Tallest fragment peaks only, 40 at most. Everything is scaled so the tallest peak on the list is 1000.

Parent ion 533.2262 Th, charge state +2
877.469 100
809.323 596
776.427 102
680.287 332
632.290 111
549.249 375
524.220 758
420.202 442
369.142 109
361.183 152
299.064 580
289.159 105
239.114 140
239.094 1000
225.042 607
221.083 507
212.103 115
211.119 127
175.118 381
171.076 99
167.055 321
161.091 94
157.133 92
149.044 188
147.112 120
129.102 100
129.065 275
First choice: QQEMEMNR, 99%
Calculated mass: 1064.4379 Da; Precursor mass error: -0.1 ppm; Intensity explained: 41%; Backbone bonds with an ion: 6 of 7; Measured neutral mass: 1064.438 Da; Residues the ladder does not order: none
Assigned peaks: 175.12 -> y1 | 239.11 -> b2-H2O | 289.16 -> y2 | 369.14 -> b3-NH3 | 420.20 -> y3 | 524.22 -> prec-H2O^2 | 549.25 -> y4 | 680.29 -> y5 | 809.32 -> y6

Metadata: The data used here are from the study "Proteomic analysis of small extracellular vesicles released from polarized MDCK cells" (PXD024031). This one is from Canis lupus familiaris. Proteolysis: trypsin. MS instrument: Q Exactive.